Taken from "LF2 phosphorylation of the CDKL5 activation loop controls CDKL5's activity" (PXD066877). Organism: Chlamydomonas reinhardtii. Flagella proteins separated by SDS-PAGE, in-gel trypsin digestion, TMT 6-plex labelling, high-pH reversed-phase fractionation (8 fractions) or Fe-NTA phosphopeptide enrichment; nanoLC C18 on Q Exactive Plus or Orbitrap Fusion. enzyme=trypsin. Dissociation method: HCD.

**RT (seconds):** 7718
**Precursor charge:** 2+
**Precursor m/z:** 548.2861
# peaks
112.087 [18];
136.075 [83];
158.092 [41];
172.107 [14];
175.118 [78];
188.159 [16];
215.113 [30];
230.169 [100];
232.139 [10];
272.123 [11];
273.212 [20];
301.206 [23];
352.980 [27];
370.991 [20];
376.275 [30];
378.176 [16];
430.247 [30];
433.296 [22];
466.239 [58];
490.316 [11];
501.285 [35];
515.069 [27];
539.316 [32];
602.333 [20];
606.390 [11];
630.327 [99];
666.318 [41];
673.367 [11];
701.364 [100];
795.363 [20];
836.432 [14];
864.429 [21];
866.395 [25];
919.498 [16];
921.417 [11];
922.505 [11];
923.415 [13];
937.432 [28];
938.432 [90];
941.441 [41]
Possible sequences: {"[TMT6plex]-AEAEAYGR": "very strong, 99%"}
PTMs: a TMT 6/10/11-plex tag on the N-terminus
Theoretical neutral mass: 1094.5559 Da
Precursor error: +1.6 ppm
Share of listed intensity explained: 66%
Cleavages seen: 7 of 7
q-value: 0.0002
Protein: Uncharacterized protein (CHLRE_06g275950v5, A0A2K3DNN1)
Location: 1902-1909
Species: Chlamydomonas reinhardtii
Observed mass: 1094.558 Da
Order taken from the database: none
Identified fragments: 112.087 -> Imm-R-NH3; 136.075 -> Imm-Y; 158.092 -> y1-NH3+; 175.118 -> y1+; 215.113 -> y2-NH3+; 230.169 -> cleaved tag; 232.139 -> y2+; 272.123 -> int AEA; 273.212 -> a1+; 301.206 -> b1+; 378.176 -> y3-NH3+; 430.247 -> b2+; 466.239 -> y4+; 501.285 -> b3+; 602.333 -> a4+; 630.327 -> b4+; 666.318 -> y6+; 673.367 -> a5+; 701.364 -> b5+; 795.363 -> y7+; 836.432 -> a6+; 864.429 -> b6+